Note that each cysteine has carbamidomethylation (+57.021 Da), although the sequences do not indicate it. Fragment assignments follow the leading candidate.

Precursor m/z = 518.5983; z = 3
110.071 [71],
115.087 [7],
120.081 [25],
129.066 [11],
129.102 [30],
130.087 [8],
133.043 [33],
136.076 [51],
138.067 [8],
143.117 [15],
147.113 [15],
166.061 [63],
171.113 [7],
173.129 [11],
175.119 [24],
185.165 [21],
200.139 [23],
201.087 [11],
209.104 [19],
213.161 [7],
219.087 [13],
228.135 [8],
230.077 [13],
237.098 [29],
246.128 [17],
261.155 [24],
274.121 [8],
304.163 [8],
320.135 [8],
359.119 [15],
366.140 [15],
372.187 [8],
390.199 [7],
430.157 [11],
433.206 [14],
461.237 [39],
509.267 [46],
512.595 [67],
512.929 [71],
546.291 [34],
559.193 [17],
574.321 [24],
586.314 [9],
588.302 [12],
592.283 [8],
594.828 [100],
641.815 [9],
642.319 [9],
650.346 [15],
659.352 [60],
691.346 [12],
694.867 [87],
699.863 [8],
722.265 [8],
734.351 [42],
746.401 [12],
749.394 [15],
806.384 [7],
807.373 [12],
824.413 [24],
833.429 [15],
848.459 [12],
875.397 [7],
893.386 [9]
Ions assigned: 175.119 (y(1) +R), 749.394 (y(6)), 848.459 (y(7) +V), 594.828 (y(10)²⁺ +PSR), 659.352 (y(11)²⁺ +E), 694.867 (y(12)²⁺ +A), 166.061 (b(1) +[Formyl]-H), 237.098 (b(2) +A), 366.140 (b(3) +E), 586.314 (y(10)-NH3²⁺), 650.346 (y(11)-H2O²⁺), 219.087 (b(2)-H2O), 138.067 (a(1)), 209.104 (a(2)), 512.595 (prec-H2O³⁺), 201.087 (int. AE), 390.199 (int. ELF), 110.071 (imm(H)), 120.081 (imm(F)), 512.929 (prec-H2O³⁺+i)
Rank 1: [Formyl]-HAEPSRVGELFQR (85%)
Modified residues: formylation on the N-terminus | Molecular formula: C67H104N22O21 | Monoisotopic mass: 1552.7746 Da | Precursor error: -1.0 ppm

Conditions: The study's record names Homo sapiens and Mus musculus. Sample details: strain: C57BL/6; material: cerebellum; genotype: wild type; extract: whole tissue lysate (8 M urea); method: Orbitrap Exploris 480. Digest: trypsin. The fragmentation method was HCD.